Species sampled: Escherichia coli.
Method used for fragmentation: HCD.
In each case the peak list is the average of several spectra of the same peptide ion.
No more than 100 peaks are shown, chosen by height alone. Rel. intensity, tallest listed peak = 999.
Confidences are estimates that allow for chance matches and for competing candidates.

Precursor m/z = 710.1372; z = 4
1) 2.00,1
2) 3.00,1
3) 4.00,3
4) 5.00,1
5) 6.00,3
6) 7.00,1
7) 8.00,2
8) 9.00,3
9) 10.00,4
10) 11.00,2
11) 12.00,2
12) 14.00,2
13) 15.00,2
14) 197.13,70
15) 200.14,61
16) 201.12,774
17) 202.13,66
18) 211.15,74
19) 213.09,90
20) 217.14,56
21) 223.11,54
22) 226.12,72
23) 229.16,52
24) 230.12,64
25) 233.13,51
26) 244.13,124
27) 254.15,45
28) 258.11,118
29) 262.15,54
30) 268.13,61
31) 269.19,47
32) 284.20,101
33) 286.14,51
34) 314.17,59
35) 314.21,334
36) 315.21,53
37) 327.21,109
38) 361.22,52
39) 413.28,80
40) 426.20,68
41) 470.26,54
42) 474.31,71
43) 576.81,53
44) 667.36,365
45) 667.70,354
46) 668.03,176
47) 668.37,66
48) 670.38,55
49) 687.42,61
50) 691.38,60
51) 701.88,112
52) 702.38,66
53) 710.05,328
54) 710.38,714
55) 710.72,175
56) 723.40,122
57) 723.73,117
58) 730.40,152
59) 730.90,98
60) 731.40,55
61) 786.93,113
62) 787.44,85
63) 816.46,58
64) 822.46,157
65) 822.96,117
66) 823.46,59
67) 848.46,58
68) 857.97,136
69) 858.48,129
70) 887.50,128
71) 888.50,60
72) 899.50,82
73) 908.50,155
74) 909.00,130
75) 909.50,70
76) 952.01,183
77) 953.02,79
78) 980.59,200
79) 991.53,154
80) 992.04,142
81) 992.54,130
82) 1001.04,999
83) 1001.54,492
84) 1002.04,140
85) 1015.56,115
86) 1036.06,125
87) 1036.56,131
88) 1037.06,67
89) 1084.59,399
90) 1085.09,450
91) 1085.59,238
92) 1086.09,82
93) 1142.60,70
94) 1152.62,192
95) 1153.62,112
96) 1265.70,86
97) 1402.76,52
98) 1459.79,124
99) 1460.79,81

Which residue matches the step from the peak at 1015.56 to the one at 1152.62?
The peaks are 137.06 apart, matching histidine (H) with residue mass 137.06.

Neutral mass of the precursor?
Multiplying (m/z − 1.00728) by 4 gives a neutral mass of 2836.520 Da.

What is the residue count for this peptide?
28 residues in total.

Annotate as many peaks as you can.
mz,ion
262.15,y(2)
361.22,y(3)
474.31,y(4)
687.42,y(6)
816.46,y(7)
887.50,y(8)
1015.56,y(9)
1152.62,y(10)
576.81,y(10)^2+
1402.76,y(12)
701.88,y(12)^2+
1459.79,y(13)
730.40,y(13)^2+
822.46,y(15)^2+
857.97,y(16)^2+
908.50,y(17)^2+
952.01,y(18)^2+
667.36,y(19)^3+
1036.06,y(20)^2+
1084.59,y(21)^2+
723.40,y(21)^3+
201.12,b(2)
314.21,b(3)
413.28,b(4)
670.38,b(7)
786.93,b(17)^2+
899.50,y(17)-H2O^2+
991.53,y(19)-H2O^2+
213.09,internal-DP
226.12,internal-TAA-H2O
244.13,internal-TAA
258.11,internal-AAD
268.13,internal-PST-H2O
284.20,internal-IVA
286.14,internal-PST
327.21,internal-NVI
202.13,b(2) isotope
315.21,b(3) isotope
667.70,y(19)^3+ isotope
668.03,y(19)^3+ 2nd isotope
668.37,y(19)^3+ 3rd isotope
702.38,y(12)^2+ isotope
723.73,y(21)^3+ isotope
730.90,y(13)^2+ isotope
731.40,y(13)^2+ 2nd isotope
787.44,b(17)^2+ isotope
822.96,y(15)^2+ isotope
823.46,y(15)^2+ 2nd isotope
858.48,y(16)^2+ isotope
888.50,y(8) isotope
909.00,y(17)^2+ isotope
909.50,y(17)^2+ 2nd isotope
992.04,y(19)-H2O^2+ isotope
992.54,y(19)-H2O^2+ 2nd isotope
1036.56,y(20)^2+ isotope
1037.06,y(20)^2+ 2nd isotope
1085.09,y(21)^2+ isotope
1085.59,y(21)^2+ 2nd isotope
1086.09,y(21)^2+ 3rd isotope
1153.62,y(10) isotope
1460.79,y(13) isotope

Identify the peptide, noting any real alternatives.
TVIVAADPAPSTAAIGHLHQAENVIVSR
Est. probability: 99%
Alternatives: none

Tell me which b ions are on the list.
b2, b3, b4, b7 and b17.

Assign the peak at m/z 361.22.
m/z 361.22: y(3), the last 3 residues (VSR), charge 1+.

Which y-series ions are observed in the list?
y2, y3, y4, y6, y7, y8, y9, y10, y12, y13, y15, y16, y17, y18, y19, y20 and y21.